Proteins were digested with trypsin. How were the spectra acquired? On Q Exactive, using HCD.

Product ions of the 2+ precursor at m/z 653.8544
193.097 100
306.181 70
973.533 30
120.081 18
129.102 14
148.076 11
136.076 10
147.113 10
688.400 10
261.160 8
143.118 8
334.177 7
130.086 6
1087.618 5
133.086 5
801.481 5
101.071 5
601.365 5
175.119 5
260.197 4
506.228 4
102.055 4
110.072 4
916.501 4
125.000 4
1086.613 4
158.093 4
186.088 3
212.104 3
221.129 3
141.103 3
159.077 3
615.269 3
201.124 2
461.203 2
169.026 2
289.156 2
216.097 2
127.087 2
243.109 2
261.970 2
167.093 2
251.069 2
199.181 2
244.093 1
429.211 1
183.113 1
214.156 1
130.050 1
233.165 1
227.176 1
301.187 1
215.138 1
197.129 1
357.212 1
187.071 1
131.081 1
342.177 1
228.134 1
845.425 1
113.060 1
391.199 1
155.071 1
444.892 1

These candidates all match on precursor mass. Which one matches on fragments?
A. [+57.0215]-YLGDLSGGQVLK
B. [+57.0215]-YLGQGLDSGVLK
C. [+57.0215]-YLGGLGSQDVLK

A, namely [+57.0215]-YLGDLSGGQVLK. Tally of matched b and y ions: 12 for A, 7 for B and 7 for C.

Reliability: very likely, 90%
Ions assigned:
Imm-Q 101.071
y1-H2O 129.102
y1-NH3 130.086
Imm-Y 136.076
y1 147.113
int(GQ-CO) 158.093
int(LS-H2O) 183.113
int(GQ) 186.088
a1 193.097
int(LS) 201.124
int(QV) 228.134
int(GGQ) 243.109
y2 260.197
y6(2+) 301.187
a2 306.181
b2 334.177
int(GGQV) 342.177
b3 391.199
b4 506.228
y6 601.365
y7 688.400
y8 801.481
y9 916.501
y10 973.533
y11 1086.613